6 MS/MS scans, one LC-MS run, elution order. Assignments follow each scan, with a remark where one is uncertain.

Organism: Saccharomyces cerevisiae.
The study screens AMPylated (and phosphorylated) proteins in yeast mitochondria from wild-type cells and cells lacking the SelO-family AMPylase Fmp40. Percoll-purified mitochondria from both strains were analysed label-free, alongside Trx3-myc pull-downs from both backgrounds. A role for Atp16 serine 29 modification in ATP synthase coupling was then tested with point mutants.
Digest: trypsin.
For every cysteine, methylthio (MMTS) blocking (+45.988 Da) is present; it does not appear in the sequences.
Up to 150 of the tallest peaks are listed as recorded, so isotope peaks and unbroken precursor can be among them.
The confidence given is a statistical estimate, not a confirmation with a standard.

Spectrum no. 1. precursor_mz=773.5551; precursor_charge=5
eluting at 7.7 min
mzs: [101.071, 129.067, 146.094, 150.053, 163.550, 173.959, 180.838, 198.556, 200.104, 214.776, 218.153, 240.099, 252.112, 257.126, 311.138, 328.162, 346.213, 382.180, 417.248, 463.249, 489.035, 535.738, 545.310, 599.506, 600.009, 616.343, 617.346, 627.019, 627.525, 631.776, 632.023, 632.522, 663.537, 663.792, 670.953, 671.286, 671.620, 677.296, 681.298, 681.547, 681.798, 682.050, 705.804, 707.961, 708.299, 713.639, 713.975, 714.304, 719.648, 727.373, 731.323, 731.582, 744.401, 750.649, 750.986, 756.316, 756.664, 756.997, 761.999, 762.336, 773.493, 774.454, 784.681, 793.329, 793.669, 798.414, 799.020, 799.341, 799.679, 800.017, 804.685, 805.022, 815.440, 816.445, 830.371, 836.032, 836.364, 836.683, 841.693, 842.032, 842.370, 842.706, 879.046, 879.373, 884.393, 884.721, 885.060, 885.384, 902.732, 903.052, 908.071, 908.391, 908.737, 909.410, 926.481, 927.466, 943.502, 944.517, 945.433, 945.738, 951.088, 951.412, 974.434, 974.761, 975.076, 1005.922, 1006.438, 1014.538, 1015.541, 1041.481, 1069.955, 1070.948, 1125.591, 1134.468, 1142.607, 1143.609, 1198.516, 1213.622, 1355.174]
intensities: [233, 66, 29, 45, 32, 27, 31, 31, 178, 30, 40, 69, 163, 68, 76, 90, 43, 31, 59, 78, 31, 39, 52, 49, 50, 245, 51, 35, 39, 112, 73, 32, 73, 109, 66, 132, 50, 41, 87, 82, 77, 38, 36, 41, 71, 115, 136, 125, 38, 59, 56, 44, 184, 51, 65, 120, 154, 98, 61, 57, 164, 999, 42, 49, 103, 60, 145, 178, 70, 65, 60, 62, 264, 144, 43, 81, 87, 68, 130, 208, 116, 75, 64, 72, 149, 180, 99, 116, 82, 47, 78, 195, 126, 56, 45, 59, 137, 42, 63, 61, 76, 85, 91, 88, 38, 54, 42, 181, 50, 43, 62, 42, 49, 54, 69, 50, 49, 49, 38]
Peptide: NHQYSSPDHHHHYNQQQQQQQAQAQAQAQAQAK (99%)
Modified residues: none | Theoretical neutral mass: 3862.7406 Da | Share of listed intensity explained: 43% | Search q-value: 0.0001 | Stretches of unproven order: N1-H2, Q3-Q16, A32-K33
Annotated peaks: y8 at 815.440; y6 at 616.343; imm Q at 101.071; b20³⁺ iso1 at 842.032; y7 at 744.401; y10 at 1014.538; b21³⁺ iso1 at 884.721; b2 at 252.112; b21³⁺ at 884.393; b19³⁺ at 799.020; y8 iso1 at 816.445; y9 at 943.502; b17³⁺ iso1 at 713.975; b16³⁺ iso1 at 671.286; b20³⁺ at 841.693; b17³⁺ iso2 at 714.304; b18³⁺ at 756.316; b20³⁺ iso2 at 842.370; b17³⁺ at 713.639; b21³⁺ iso2 at 885.060; b24³⁺ at 974.434; int(QQA) at 328.162; b24³⁺ iso1 at 974.761; b22³⁺ at 908.071; b20³⁺ iso3 at 842.706; y11 at 1142.607; b16³⁺ at 670.953; b17²⁺ at 1069.955; y8-NH3 at 798.414; y17²⁺ at 927.466; y4 at 417.248; y7-NH3 at 727.373; b16²⁺ at 1005.922; y5 at 545.310; y6 iso1 at 617.346; b16³⁺ iso2 at 671.620; y11 iso1 at 1143.609; y10 iso1 at 1015.541; y11-NH3 at 1125.591; y12 at 1213.622; y9-NH3 at 926.481; y3 at 346.213; y2 at 218.153

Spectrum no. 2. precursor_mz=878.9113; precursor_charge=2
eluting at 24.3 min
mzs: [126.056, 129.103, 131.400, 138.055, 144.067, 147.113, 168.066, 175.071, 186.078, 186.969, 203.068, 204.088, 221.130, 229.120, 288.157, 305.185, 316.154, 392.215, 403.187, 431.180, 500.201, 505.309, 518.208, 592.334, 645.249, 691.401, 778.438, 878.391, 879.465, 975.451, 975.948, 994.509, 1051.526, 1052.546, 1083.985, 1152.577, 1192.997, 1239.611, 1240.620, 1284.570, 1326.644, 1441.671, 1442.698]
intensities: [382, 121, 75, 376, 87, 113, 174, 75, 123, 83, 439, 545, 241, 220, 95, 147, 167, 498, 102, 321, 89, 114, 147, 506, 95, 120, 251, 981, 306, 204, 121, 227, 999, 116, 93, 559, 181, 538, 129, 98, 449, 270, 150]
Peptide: SDIDSSTGDTSVSISGTK (99%)
Modified residues: none | Theoretical neutral mass: 1755.8010 Da | Share of listed intensity explained: 58% | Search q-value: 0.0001 | Stretches of unproven order: S1-D2, D9-T10, S13-I14, G16-T17
Annotated peaks: y11 at 1051.526; y12 at 1152.577; y13 at 1239.611; y6 at 592.334; y4 at 392.215; y14 at 1326.644; b2 at 203.068; b4 at 431.180; y15 at 1441.671; y8 at 778.438; y10 at 994.509; int(DI) at 229.120; b3 at 316.154; y3 at 305.185; b5 at 518.208; y13 iso1 at 1240.620; y1-H2O at 129.103; y7 at 691.401; y1 at 147.113; a3 at 288.157; b5-H2O at 500.201; a2 at 175.071

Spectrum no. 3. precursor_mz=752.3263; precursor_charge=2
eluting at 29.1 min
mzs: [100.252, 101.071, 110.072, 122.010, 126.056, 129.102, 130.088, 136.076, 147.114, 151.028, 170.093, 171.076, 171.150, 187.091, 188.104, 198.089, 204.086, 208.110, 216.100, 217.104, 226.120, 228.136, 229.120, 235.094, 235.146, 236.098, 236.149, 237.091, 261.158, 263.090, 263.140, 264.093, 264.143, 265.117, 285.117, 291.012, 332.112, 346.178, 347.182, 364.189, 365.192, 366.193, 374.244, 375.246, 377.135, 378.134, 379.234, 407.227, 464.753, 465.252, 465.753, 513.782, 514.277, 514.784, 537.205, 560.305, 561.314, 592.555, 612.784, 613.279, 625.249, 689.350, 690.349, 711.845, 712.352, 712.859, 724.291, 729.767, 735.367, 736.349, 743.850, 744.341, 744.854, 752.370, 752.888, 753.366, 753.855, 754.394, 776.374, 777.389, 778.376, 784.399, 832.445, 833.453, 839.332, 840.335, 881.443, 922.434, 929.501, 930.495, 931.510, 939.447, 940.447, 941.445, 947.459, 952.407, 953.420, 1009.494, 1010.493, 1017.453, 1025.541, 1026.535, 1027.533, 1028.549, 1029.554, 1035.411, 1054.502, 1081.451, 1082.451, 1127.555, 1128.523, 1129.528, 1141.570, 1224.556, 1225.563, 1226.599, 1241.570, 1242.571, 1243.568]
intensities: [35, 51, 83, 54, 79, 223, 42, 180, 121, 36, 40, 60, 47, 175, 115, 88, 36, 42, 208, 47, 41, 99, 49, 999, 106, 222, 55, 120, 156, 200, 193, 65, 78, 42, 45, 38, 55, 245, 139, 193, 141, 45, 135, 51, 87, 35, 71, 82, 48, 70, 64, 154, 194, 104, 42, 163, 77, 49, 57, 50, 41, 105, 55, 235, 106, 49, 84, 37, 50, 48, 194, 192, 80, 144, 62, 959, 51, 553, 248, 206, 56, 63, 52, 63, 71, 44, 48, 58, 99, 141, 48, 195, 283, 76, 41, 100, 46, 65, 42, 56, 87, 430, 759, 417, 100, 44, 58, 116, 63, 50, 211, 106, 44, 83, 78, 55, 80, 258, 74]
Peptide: CINTSYSEGELNK (99%)
Modified residues: only the fixed ones | Theoretical neutral mass: 1502.6381 Da | Share of listed intensity explained: 25% | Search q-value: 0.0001 | Stretches of unproven order: C1-I2, T4-S5, G9-E10
Annotated peaks: a2 at 235.094; y7 at 776.374; y1-H2O at 129.102; a2 iso1 at 236.098; b2 at 263.090; y8 at 939.447; imm Y at 136.076; y5 at 560.305; y2 at 261.158; y3 at 374.244; y1 at 147.114; y6 at 689.350; b3 at 377.135; y11-NH3 at 1224.556; y11 at 1241.570; y11-NH3 iso1 at 1225.563; y5 iso1 at 561.314; b2 iso1 at 264.093; y11-NH3²⁺ at 612.784; y6 iso1 at 690.349; a1 at 122.010; y3 iso1 at 375.246; y1-NH3 at 130.088

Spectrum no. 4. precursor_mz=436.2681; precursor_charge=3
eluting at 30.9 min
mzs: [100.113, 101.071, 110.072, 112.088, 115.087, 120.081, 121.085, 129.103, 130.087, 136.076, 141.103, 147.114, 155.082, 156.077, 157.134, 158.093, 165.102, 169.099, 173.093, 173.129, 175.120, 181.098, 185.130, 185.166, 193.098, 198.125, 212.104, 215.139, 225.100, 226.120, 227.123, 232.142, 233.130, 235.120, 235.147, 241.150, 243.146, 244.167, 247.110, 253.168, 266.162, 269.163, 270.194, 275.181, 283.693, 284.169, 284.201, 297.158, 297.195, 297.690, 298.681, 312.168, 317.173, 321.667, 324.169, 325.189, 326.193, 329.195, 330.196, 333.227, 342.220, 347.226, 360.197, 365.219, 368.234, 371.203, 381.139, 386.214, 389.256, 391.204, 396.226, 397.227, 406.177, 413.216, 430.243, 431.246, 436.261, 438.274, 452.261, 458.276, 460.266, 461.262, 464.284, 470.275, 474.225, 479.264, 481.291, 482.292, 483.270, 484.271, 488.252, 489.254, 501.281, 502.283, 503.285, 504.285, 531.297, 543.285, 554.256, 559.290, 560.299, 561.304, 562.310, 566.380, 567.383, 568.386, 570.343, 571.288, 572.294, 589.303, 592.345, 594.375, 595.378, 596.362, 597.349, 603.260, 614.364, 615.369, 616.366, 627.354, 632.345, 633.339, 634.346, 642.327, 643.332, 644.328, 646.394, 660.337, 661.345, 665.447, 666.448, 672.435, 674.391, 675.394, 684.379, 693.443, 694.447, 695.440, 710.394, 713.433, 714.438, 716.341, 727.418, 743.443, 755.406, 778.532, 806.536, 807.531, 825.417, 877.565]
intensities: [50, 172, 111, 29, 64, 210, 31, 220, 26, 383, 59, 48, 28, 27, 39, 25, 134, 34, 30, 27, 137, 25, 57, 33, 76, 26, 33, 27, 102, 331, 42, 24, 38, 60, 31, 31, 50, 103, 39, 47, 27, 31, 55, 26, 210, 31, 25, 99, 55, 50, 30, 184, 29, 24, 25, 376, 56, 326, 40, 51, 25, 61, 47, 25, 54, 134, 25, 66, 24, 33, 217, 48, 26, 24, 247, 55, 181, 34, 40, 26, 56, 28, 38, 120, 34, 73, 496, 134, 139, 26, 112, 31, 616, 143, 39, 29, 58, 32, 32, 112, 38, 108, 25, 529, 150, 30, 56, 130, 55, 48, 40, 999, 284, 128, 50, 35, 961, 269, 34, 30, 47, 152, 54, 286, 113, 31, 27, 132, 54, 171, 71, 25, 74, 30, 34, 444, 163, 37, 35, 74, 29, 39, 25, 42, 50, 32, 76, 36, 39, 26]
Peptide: LRPNIVIATPGR (99%)
Modified residues: none | Theoretical neutral mass: 1305.7881 Da | Share of listed intensity explained: 54% | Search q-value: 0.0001 | Stretches of unproven order: L1-R2, P3-N4
Annotated peaks: b5 at 594.375; y6 at 614.364; y5 at 501.281; a5 at 566.380; b4 at 481.291; b6 at 693.443; int(PNI) at 325.189; y3 at 329.195; b5 iso1 at 595.378; y6 iso1 at 615.369; y4 at 430.243; y3-NH3 at 312.168; a6 at 665.447; b6 iso1 at 694.447; a5 iso1 at 567.383; y5 iso1 at 502.283; y5-H2O at 483.270; y1 at 175.120; b4 iso1 at 482.292; y3²⁺ at 165.102; b7 at 806.536; y7 at 713.433; a6 iso1 at 666.448; b6²⁺ at 347.226; int(IA) at 185.130; int(PNI) iso1 at 326.193; y4 iso1 at 431.246; b2 at 270.194; b5²⁺ at 297.690; b2-NH3 at 253.168; y3 iso1 at 330.196; int(IA-CO) at 157.134; y5 iso2 at 503.285; int(PN) at 212.104; a7 at 778.532; b4²⁺ at 241.150; int(AT) at 173.093; a5 iso2 at 568.386; y6-H2O²⁺ at 298.681; y7 iso1 at 714.438; imm R-NH3 at 112.088; int(PG) at 155.082; y5-H2O iso1 at 484.271; b8 at 877.565; y1-NH3 at 158.093; int(VIA) at 284.201; y2 at 232.142; y4-NH3 at 413.216

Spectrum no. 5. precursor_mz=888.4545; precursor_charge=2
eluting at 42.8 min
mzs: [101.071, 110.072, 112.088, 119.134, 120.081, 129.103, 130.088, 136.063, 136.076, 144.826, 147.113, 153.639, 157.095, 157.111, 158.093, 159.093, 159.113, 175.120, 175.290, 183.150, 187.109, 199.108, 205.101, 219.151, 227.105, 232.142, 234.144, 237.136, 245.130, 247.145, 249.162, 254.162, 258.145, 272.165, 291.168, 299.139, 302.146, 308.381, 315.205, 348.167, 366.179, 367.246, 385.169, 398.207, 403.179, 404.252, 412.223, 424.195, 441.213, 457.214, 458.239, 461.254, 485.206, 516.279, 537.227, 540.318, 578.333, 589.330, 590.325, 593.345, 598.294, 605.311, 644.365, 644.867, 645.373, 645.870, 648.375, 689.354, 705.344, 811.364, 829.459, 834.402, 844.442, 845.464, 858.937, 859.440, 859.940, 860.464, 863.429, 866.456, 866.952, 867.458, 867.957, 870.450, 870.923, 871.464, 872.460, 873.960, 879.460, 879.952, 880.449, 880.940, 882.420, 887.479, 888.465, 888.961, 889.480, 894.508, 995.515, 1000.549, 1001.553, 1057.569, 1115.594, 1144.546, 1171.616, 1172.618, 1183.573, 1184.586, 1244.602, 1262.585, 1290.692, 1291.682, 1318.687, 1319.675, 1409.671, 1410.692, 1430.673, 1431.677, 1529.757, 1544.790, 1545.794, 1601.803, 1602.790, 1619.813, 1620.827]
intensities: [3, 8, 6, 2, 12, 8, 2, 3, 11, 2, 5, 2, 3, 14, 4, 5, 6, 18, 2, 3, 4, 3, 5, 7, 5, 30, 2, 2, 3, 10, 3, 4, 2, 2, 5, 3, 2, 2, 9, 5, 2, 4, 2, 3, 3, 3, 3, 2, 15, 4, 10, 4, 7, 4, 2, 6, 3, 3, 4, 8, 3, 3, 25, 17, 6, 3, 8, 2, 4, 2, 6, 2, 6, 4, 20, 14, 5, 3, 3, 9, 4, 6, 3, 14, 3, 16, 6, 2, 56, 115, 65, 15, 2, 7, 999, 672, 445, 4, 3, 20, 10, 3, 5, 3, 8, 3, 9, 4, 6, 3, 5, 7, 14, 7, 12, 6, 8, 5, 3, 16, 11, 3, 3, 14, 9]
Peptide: RPLPETSIYNFPEGR (99%)
Modified residues: none | Theoretical neutral mass: 1774.9002 Da | Share of listed intensity explained: 70% | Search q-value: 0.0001 | Stretches of unproven order: P4-E5, T6-S7, P12-E13
Annotated peaks: precursor²⁺ at 888.465; precursor²⁺ iso1 at 888.961; precursor-NH3²⁺ at 879.952; precursor-NH3²⁺ iso1 at 880.449; precursor-H2O²⁺ at 879.460; y2 at 232.142; y1 at 175.120; b13 at 1544.790; y4-NH3 at 441.213; b11 at 1318.687; y1-H2O at 157.111; y14 at 1619.813; y12 at 1409.671; imm F at 120.081; imm Y at 136.076; b13 iso1 at 1545.794; y4 at 458.239; y10 at 1183.573; y14 iso1 at 1620.827; b10 at 1171.616; b5 at 593.345; imm R-NH3 at 112.088; a11 at 1290.692; int(PE) at 227.105; b2 at 254.162; y10 iso1 at 1184.586; y12²⁺ at 705.344; b8 at 894.508; y1-NH3 at 158.093; b3 at 367.246; b10 iso1 at 1172.618; b14 at 1601.803; b9 at 1057.569; y5 at 605.311; y8 at 995.515; int(PE-CO) at 199.108; int(FP) at 245.130; y7 at 882.420; b2-NH3 at 237.136

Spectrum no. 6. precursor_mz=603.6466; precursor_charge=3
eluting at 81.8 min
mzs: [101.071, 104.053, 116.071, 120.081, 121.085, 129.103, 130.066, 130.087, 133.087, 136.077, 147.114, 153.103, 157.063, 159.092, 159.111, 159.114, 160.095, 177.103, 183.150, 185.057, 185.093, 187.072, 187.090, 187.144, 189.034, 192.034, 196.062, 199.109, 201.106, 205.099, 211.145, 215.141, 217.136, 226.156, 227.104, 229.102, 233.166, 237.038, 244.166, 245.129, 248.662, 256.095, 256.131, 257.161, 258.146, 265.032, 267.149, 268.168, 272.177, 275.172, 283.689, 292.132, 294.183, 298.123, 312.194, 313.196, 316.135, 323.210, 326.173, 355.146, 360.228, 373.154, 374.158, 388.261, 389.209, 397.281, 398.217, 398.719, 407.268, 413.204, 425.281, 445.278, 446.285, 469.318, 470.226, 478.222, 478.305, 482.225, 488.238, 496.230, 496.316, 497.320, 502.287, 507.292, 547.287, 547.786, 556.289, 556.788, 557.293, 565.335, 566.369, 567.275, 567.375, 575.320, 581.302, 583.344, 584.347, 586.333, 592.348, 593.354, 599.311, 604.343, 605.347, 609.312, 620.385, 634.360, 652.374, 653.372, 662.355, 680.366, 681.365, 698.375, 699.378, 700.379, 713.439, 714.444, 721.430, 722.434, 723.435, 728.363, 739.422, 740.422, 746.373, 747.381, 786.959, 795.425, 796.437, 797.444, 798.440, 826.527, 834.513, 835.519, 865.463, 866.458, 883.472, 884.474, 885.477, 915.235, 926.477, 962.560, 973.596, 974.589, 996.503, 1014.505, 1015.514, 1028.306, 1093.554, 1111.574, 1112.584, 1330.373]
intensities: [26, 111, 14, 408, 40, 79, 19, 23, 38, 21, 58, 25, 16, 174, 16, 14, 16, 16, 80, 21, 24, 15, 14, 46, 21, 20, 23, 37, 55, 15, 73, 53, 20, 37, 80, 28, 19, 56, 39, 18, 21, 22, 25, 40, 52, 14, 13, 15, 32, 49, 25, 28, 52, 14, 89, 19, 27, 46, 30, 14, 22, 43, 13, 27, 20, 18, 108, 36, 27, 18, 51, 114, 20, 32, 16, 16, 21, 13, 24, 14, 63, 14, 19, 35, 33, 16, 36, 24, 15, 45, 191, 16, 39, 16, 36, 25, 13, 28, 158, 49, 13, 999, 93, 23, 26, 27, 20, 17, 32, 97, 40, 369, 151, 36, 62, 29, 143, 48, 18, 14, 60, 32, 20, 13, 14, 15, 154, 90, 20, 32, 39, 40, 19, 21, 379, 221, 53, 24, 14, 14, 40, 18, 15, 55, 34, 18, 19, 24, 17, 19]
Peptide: not identified